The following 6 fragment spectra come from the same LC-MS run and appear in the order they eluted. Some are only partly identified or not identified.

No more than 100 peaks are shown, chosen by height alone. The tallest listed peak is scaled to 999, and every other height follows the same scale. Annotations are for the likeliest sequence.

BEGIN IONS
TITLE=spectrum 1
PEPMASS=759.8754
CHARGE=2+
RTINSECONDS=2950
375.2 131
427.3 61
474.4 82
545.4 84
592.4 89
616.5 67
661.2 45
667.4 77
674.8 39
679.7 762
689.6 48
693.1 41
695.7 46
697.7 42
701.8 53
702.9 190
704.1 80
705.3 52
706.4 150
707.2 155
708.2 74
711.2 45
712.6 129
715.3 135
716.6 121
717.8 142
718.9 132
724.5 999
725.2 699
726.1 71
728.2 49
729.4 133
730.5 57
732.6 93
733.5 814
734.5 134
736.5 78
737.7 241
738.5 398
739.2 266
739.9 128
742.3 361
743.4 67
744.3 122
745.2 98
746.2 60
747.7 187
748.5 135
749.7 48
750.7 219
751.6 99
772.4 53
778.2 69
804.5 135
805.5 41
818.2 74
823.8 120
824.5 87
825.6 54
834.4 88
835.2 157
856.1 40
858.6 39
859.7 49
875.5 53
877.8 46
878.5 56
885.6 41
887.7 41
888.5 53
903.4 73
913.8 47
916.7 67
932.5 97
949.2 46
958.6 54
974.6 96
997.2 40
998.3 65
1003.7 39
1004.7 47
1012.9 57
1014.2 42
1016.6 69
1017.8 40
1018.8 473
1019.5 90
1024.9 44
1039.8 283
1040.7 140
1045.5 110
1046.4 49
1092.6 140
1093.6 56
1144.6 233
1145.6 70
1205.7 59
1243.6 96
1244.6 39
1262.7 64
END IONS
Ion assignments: 375.2 = y3, 474.4 = y4, 545.4 = y5, 616.5 = y6, 804.5 = y8, 875.5 = y9, 932.5 = y10, 1092.6 = y11, 1205.7 = y12, 667.4 = y13++, 702.9 = y14++, 427.3 = b4, 715.3 = b7, 772.4 = b8, 903.4 = b9, 974.6 = b10, 1045.5 = b11, 1144.6 = b12, 1243.6 = b13, 805.5 = y8 isotope, 1046.4 = b11 isotope, 1093.6 = y11 isotope, 1145.6 = b12 isotope, 1244.6 = b13 isotope
Putative peptide: (carb)-AAQLC(cam)GAGMAAVVEK
Confidence: probable, 85%
Calculated mass: 1517.7330 Da; Mass error: +2.1 ppm

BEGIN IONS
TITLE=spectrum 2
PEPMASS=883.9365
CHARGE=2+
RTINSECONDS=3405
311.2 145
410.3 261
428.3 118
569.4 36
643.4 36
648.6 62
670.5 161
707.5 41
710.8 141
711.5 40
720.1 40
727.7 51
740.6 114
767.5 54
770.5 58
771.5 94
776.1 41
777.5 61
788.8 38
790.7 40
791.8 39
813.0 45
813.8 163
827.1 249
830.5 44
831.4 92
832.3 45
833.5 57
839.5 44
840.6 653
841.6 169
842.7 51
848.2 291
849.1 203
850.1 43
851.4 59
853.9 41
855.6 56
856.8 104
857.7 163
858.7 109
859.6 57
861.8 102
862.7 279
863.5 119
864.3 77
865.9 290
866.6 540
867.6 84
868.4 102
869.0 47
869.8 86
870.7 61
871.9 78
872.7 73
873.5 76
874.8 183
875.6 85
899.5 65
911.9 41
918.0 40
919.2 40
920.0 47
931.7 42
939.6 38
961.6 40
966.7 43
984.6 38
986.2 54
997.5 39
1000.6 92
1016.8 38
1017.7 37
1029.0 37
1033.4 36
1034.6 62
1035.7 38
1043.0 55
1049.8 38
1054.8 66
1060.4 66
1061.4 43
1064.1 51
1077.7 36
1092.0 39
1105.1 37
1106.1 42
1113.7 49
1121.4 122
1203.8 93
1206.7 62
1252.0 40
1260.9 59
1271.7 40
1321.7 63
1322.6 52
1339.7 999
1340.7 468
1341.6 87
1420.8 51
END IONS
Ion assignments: 643.4 = y5, 771.5 = y6, 899.5 = y7, 1000.6 = y8, 1113.7 = y9, 1339.7 = y11, 670.5 = y11++, 827.1 = y14++, 428.3 = b4, 767.5 = b7, 868.4 = b8, 1271.7 = b11, 1321.7 = y11-H2O, 1420.8 = y12-H2O, 311.2 = b3-H2O, 410.3 = b4-H2O, 840.6 = a8, 874.8 = parent-H2O++, 1340.7 = y11 isotope
Putative peptide: (carb)-ALTVPELTQQM(ox)FDSK
Confidence: probable, 85%
Calculated mass: 1765.8557 Da; Mass error: +1.6 ppm

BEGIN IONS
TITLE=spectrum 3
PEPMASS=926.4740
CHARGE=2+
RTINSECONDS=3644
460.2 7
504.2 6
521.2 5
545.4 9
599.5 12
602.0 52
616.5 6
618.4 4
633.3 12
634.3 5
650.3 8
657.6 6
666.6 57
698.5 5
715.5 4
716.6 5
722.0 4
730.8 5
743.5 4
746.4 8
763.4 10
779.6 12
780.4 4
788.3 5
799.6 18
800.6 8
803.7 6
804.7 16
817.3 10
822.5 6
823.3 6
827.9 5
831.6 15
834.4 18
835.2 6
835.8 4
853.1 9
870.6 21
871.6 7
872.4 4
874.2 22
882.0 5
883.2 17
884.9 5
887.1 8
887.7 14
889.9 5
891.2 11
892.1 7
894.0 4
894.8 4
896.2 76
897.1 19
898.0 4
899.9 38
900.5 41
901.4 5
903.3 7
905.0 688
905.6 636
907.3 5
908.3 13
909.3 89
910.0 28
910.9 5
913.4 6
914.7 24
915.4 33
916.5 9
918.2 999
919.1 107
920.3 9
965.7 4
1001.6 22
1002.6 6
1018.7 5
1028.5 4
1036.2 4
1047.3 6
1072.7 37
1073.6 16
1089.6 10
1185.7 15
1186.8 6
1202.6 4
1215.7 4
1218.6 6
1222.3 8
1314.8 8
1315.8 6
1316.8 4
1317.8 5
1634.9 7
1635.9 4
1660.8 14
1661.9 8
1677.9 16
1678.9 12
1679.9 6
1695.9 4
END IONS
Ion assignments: 602.0 = y11++, 666.6 = y12++, 870.6 = y8-NH3, 1001.6 = y9-NH3, 1072.7 = y10-NH3, 871.6 = y8-NH3 isotope, 1002.6 = y9-NH3 isotope, 1073.6 = y10-NH3 isotope
Putative peptide: (carb)-FSNEEIAMATVTALRR
Confidence: uncertain, 40%

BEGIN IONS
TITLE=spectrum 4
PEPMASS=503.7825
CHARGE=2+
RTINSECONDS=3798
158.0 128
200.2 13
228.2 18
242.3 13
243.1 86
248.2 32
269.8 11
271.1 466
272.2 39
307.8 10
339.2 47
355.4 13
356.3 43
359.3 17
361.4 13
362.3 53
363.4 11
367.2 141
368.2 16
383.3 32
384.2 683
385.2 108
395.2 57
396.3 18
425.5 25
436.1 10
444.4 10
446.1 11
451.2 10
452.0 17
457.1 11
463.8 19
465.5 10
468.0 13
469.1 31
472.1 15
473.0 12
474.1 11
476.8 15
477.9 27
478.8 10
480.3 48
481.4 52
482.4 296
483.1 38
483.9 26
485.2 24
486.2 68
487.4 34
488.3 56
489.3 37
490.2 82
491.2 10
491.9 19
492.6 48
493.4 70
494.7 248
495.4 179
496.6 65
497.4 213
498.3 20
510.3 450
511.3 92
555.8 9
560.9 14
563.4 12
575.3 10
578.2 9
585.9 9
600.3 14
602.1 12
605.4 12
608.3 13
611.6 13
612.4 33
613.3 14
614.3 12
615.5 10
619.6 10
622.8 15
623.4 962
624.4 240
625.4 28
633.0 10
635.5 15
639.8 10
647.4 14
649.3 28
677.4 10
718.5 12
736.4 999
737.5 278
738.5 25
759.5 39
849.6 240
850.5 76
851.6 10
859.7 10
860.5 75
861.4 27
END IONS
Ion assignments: 248.2 = y2, 395.2 = y3, 510.3 = y4, 623.4 = y5, 736.4 = y6, 849.6 = y7, 425.5 = y7++, 158.0 = b1, 271.1 = b2, 384.2 = b3, 497.4 = b4, 612.4 = b5, 759.5 = b6, 860.5 = b7, 367.2 = b3-NH3, 480.3 = b4-NH3, 243.1 = a2, 356.3 = a3, 494.7 = parent-H2O++, 368.2 = b3-NH3 isotope, 385.2 = b3 isotope, 396.3 = y3 isotope, 498.3 = b4 isotope, 511.3 = y4 isotope, 613.3 = b5 isotope, 624.4 = y5 isotope, 737.5 = y6 isotope, 850.5 = y7 isotope, 861.4 = b7 isotope
Putative peptide: (carb)-NILIDFTK
Confidence: probable, 90%
Calculated mass: 1005.5495 Da; Mass error: +0.9 ppm

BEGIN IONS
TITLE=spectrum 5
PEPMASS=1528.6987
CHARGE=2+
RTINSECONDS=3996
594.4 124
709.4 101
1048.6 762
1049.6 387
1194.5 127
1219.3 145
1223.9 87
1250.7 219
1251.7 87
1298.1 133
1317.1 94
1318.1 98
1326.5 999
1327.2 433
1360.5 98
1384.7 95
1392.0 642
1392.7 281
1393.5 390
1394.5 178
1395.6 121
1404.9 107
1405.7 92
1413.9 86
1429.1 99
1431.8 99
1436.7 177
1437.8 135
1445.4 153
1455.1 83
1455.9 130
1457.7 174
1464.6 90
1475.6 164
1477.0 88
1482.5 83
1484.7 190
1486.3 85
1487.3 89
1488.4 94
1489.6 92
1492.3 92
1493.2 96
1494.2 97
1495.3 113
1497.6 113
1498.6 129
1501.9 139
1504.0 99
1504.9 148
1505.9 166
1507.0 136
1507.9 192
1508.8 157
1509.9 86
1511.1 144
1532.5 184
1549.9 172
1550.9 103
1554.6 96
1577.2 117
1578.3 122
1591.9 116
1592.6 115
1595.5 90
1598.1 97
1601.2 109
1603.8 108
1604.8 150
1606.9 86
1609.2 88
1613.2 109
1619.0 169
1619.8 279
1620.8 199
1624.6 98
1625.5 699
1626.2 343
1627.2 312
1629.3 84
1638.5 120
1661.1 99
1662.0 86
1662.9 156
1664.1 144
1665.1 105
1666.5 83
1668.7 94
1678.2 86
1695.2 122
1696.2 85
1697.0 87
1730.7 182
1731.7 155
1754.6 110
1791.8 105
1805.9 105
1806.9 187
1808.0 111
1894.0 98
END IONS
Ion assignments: 594.4 = y5, 709.4 = y6, 1048.6 = y9, 1436.7 = y12, 1549.9 = y13, 1662.9 = y14, 1326.5 = y23++, 1393.5 = b12, 1619.8 = b14, 1805.9 = b15, 1250.7 = y11 or a11, 1049.6 = y9 isotope, 1394.5 = b12 isotope, 1437.8 = y12 isotope, 1550.9 = y13 isotope, 1620.8 = b14 isotope, 1664.1 = y14 isotope
Putative peptide: FKEPPAYGPMC(cam)DILWSDPLEDFGNEK as its M+1 isotope
Confidence: probable, 90%
Calculated mass: 3054.3779 Da

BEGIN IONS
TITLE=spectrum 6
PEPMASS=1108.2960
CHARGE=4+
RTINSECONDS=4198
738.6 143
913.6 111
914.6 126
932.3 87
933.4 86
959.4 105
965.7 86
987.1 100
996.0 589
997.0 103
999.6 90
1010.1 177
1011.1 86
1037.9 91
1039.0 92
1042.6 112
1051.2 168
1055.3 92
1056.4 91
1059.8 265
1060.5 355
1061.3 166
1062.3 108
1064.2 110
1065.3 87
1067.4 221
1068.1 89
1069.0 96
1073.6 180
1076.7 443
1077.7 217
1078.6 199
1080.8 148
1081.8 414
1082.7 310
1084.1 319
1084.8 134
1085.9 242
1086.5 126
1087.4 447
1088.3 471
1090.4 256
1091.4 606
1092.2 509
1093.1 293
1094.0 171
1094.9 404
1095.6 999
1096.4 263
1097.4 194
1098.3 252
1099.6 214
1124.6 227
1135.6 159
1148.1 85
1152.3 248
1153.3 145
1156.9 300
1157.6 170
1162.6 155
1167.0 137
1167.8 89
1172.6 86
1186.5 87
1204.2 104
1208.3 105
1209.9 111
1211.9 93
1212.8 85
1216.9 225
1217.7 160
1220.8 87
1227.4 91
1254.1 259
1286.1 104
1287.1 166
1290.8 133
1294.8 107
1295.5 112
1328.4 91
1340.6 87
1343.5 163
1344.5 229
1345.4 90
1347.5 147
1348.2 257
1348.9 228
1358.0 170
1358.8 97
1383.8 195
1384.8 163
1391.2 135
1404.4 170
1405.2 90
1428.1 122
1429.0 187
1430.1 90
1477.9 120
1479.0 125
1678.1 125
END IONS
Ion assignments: 913.6 = y8, 1076.7 = y9, 1095.6 = y19++, 1152.3 = y20++, 1216.9 = y21++, 1404.4 = y24++, 1477.9 = y25++, 932.3 = b8, 1060.5 = b9, 1156.9 = b20++, 1220.8 = b21++, 1077.7 = y9 isotope
Putative peptide: VLTC(cam)TDLEQGPNFFLDFENAQPTESEKEIYNQVNVVLK as its M+1 isotope
Confidence: uncertain, 60%
Runners-up: VLTC(cam)TDLEQGPNFFLDFENAQPTESEKEIYNQVN(deam)VVLK - outside chance, 5%; VLTC(cam)TDLEQGPNFFLDFEN(deam)AQPTESEKEIYNQVNVVLK - outside chance, 5%; VLTC(cam)TDLEQGPNFFLDFENAQPTESEKEIYN(deam)QVNVVLK - outside chance, 5%

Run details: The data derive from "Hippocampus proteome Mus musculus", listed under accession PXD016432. Source organism: Mus musculus. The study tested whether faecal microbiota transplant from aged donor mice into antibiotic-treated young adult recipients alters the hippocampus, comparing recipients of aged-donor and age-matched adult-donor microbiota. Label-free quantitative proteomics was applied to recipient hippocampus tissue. For digestion, trypsin was used. Instrument: Orbitrap Fusion ETD (fragmentation by CID). Fragment m/z values are accurate only to about 0.5.